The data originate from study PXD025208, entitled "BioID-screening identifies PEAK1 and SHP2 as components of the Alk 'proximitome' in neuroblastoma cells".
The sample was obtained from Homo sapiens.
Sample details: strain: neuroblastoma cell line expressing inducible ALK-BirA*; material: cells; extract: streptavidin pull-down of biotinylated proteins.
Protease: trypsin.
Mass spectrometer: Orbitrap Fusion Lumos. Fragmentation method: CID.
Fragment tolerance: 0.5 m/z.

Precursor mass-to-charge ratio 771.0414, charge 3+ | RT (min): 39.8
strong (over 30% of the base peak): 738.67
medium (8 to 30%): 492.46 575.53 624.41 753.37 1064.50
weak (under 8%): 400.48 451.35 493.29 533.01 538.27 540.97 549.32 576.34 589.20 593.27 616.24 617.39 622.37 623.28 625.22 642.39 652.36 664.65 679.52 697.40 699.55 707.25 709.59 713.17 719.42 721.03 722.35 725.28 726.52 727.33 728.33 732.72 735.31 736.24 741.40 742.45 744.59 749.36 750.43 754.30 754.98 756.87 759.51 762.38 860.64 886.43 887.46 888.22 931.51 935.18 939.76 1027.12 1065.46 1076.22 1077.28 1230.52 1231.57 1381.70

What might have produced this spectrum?
1. [TMTpro]-ESTPSEEPS[Phospho]PPHNSK[TMTpro], probability 0.95

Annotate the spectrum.
538.27 is y2, 492.46 is y6^2, 624.41 is y8^2, 753.37 is y10^2, 1064.50 is b7, 575.53 is y8-98^2 or y7^2, 738.67 is parent-98^3, 1065.46 is b7 13C

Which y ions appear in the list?
y2, y6, y8 and y10.

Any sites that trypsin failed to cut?
None.

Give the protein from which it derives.
Rho GTPase-activating protein 21 (ARHGAP21, Q5T5U3), residues 1496 to 1510.

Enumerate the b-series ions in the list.
b7.